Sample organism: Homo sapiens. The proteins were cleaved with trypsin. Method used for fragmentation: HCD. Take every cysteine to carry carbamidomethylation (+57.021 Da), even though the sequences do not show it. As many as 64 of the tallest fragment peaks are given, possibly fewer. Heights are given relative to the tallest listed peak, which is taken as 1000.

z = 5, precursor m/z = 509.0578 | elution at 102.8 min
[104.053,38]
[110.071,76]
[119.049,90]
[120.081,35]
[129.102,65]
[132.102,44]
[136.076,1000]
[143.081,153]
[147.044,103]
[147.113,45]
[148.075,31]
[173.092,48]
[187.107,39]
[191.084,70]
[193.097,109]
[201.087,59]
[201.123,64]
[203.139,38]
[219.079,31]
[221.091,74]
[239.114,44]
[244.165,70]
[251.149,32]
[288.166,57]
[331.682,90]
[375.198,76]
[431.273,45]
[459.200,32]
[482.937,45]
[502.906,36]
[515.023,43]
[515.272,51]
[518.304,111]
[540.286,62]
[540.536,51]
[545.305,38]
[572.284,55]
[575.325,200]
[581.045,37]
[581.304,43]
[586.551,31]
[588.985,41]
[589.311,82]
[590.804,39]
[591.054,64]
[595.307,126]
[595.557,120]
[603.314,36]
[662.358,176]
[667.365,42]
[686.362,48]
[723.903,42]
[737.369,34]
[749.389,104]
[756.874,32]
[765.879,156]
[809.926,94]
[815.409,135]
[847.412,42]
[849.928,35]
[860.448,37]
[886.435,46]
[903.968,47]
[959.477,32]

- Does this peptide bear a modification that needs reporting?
  No, nothing to report.

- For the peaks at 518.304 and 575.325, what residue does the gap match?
  The gap equals 57.021 and corresponds to glycine (G), which has a residue mass of 57.021.

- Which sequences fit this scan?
  YGYTHLSTGDLLRSEVSSGSARGK (confidence 99%)

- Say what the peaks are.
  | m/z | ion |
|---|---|
| 110.071 | imm. H |
| 129.102 | y1-H2O |
| 136.076 | imm. Y |
| 147.113 | y1 |
| 187.107 | y2-NH3 |
| 193.097 | a2 |
| 201.123 | int. LS |
| 221.091 | b2 |
| 239.114 | int. TH |
| 251.149 | int. HL |
| 288.166 | y6++ |
| 331.682 | y7++ |
| 375.198 | y8++ |
| 431.273 | y4 |
| 459.200 | int. GYTH |
| 482.937 | y14+++ |
| 518.304 | y5 |
| 540.286 | y16+++ |
| 575.325 | y6 |
| 662.358 | y7 |
| 667.365 | y13++ |
| 686.362 | y20+++ |
| 723.903 | y14++ |
| 749.389 | y8 |
| 809.926 | y16++ |
| 847.412 | b15++ |
| 860.448 | y17++ |
| 903.968 | y18++ |

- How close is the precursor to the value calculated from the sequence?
  m/z (calc) = 509.0597; error = -3.7 ppm.

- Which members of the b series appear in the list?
  b2 and b15.

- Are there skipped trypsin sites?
  Yes, 2; the enzyme did not cut after R13 and R22.